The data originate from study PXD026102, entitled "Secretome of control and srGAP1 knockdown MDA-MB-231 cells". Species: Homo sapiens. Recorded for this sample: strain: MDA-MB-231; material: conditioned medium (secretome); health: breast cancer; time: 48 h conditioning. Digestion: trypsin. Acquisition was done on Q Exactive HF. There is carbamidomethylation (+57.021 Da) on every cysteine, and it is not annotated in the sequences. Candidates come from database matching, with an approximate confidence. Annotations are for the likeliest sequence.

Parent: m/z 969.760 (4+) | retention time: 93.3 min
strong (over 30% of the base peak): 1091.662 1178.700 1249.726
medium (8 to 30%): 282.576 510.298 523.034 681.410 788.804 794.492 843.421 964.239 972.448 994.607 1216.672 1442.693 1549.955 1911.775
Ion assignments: 1091.662 y9, 1178.700 y10, 1249.726 y11, 681.410 y5, 994.607 y8, 794.492 y6, 1442.693 b12
Best hit: AIIEEYLHLNDMKEAVQCVQELASPSLLFIFVR [tentative, 60%]; another sequence or form [tentative, 40%]
Observed mass: 3875.011 Da